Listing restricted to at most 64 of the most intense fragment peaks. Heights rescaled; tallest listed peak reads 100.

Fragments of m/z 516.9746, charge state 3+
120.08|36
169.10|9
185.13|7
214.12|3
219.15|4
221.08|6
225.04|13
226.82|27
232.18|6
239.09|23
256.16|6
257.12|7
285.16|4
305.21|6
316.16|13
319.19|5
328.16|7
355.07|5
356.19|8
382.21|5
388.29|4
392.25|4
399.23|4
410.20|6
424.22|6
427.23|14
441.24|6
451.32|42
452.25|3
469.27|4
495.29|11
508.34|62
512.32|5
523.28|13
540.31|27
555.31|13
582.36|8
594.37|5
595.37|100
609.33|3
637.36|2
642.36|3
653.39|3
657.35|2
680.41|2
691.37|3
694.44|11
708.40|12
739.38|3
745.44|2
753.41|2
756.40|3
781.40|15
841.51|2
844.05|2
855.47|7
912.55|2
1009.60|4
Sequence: IAAANVPAFVSGK(tmtpro), probability 0.99
Modified residues: a TMTpro tag on K13
Molecular formula: C65[13C]7H118N16[15N]2O19
Intensity explained: 67%
Residues the ladder does not order: I1-A2, A4-N5
Matched peaks:
451.32,y1+
508.34,y2+
595.37,y3+
694.44,y4+
841.51,y5+
912.55,y6+
1009.60,y7+
185.13,b2+
256.16,b3+
441.24,b5+
540.31,b6+
637.36,b7+
708.40,b8+
855.47,b9+
424.22,b5-NH3+
523.28,b6-NH3+
691.37,b8-NH3+
512.32,a6+
680.41,a8+
169.10,internal PA
214.12,internal NV
257.12,internal AAN
285.16,internal ANV
316.16,internal PAF
328.16,internal AAAN
356.19,internal AANV
382.21,internal ANVP
120.08,immonium F
305.21,intact tag

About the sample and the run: Protease used: trypsin. Note that the instrument was Orbitrap Fusion Lumos.